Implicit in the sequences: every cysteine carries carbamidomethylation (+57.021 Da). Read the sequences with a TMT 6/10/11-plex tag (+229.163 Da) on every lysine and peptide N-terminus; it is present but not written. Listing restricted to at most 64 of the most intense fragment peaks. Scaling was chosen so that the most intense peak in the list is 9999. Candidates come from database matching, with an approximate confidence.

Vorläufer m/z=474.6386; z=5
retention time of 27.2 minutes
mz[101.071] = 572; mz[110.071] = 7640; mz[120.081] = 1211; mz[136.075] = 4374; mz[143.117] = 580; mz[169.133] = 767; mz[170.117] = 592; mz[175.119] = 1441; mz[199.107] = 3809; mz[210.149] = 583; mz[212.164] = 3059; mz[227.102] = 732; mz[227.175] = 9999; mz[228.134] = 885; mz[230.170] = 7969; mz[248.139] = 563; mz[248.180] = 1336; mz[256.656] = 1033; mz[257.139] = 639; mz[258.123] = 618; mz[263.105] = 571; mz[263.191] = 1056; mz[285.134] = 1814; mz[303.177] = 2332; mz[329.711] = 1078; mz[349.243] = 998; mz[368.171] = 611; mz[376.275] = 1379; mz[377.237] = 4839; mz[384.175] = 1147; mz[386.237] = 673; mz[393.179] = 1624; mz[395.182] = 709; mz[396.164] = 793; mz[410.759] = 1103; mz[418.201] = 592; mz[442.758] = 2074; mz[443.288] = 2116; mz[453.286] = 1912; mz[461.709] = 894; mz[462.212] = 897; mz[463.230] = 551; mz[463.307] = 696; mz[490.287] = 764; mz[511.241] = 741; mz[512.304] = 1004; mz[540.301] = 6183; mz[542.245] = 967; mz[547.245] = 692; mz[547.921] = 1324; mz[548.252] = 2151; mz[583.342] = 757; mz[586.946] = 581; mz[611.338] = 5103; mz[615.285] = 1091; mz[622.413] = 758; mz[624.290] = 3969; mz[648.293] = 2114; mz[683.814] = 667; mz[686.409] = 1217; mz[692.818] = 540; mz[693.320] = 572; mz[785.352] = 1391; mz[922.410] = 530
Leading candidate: FYAVQFHPEVHHTEDGAR (prob. 99%)
Modified residues: only the fixed ones
Formula: C105[13C]4H154N29[15N]O30
Explained intensity: 63%
Backbone bonds with an ion: 14 of 17
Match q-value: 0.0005
Protein match: GMP synthase [glutamine-hydrolyzing] (guaA, A0A6M4X9F0)
Protein's organism: Oceanidesulfovibrio marinus
Measured neutral mass: 2368.157 Da
Annotated peaks:
| m/z | ion |
|---|---|
| 230.170 | whole tag |
| 110.071 | immonium H |
| 540.301 | b2 |
| 611.338 | b3 |
| 377.237 | b1 |
| 136.075 | immonium Y |
| 624.290 | y11++ |
| 199.107 | PE-CO internal |
| 303.177 | y3 |
| 648.293 | y6 |
| 285.134 | FH internal |
| 393.179 | y7++ |
| 175.119 | y1 |
| 785.352 | y7 |
| 120.081 | immonium F |
| 384.175 | y10+++ |
| 615.285 | y11-H2O++ |
| 512.304 | a2 |
| 349.243 | a1 |
| 462.212 | y12+++ |
| 461.709 | y8++ |
| 228.134 | VQ internal |
| 583.342 | a3 |
| 511.241 | y9++ |
| 227.102 | PE internal |
| 547.245 | y5 |
| 683.814 | y12-H2O++ |
| 257.139 | FH-CO internal |
| 418.201 | y4 |
| 586.946 | y15+++ |
| 101.071 | immonium Q |
| 693.320 | y12++ isotope |
| 463.230 | HPEV internal |
| 692.818 | y12++ |
| 922.410 | y8 |

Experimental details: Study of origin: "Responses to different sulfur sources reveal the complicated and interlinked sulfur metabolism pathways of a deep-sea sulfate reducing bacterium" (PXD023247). Organism of origin: Oceanidesulfovibrio marinus. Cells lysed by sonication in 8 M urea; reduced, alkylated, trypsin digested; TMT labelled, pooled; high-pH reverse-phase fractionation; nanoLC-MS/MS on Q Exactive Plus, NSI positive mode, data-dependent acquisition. The sample: run type: fraction series; strain: CS1; material: cells. The proteins underwent trypsin digestion. Acquisition details: instrument Q Exactive Plus, fragmentation HCD.